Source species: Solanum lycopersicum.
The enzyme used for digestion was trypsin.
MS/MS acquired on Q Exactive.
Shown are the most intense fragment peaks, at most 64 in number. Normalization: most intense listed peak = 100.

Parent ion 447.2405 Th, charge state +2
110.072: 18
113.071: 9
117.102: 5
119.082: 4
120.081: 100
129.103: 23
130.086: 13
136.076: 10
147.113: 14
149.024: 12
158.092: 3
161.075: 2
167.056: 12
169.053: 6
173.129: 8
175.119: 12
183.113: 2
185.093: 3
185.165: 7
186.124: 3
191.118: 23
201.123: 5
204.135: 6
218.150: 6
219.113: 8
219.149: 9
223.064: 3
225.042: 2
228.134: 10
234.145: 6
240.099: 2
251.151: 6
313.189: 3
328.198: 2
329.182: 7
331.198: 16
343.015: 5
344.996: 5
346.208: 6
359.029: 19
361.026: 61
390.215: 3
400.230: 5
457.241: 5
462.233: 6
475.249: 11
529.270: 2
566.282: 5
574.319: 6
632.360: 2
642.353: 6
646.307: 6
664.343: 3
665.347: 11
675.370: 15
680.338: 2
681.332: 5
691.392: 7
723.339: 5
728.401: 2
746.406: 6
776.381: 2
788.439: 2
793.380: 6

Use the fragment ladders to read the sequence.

The precursor is at m/z 447.2405, its charge is 2+, and its neutral mass is 892.466 Da.

y series, read from the C-terminus, starting from water plus a proton (19.018):
y1 147.113: +128.095 = K
y2 218.150: +71.037 = A
y3 346.208: +128.058 = Q
y4 475.249: +129.041 = E
y5 574.319: +99.070 = V
y6 675.370: +101.051 = T
y7 746.406: +71.036 = A
Remaining mass between the last y ion and MH+: 147.07 = F

matched_peptide = FATVEQAK; calculated_mass = 892.465 Da.

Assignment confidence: 99%
Fragment ions:
120.081 → imm. F
129.103 → y1-H2O
191.118 → a2
675.370 → y6
147.113 → y1
130.086 → y1-NH3
475.249 → y4
219.113 → b2
329.182 → y3-NH3
746.406 → y7
574.319 → y5
218.150 → y2
346.208 → y3
201.123 → y2-NH3
457.241 → y4-H2O
328.198 → y3-H2O
728.401 → y7-H2O